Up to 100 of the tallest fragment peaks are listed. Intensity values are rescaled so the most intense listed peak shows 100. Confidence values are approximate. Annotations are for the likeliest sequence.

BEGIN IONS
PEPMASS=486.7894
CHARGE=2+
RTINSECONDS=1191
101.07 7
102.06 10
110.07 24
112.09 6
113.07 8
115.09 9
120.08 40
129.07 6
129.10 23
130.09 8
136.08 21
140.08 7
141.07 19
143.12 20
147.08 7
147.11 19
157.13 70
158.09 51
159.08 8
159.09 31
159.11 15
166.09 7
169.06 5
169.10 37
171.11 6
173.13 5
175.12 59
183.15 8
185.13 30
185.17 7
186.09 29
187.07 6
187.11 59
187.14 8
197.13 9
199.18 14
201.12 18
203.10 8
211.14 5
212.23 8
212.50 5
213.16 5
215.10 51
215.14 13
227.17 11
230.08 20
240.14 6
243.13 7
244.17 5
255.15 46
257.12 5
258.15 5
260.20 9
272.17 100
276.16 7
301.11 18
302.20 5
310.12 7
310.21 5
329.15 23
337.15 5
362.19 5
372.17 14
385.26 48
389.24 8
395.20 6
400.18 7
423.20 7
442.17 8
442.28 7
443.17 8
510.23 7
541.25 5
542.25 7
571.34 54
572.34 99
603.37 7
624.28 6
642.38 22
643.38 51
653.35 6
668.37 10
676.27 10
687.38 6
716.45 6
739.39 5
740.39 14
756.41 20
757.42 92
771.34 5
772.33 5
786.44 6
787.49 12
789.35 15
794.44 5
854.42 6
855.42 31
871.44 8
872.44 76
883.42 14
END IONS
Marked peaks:
m/z 147.11: y1
m/z 276.16: y2
m/z 389.24: y3
m/z 603.37: y5
m/z 787.49: y7
m/z 186.09: b2
m/z 257.12: b3
m/z 129.10: y1-H2O
m/z 130.09: y1-NH3
m/z 258.15: y2-H2O
m/z 169.06: b2-NH3
m/z 158.09: a2
m/z 102.06: Imm-E
What it could be:
  NAALTLIEK (80%)

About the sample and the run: In terms of species, the sample is from Saccharomyces cerevisiae. Conditions of this sample: material: affinity-purified protein complexes from cell lysate; medium: YPD rich medium; time: grown to OD600 1.0; extract: anti-FLAG or IgG bead affinity purification, on-bead trypsin digest. Protease: trypsin. Measured on Q Exactive HF (HCD).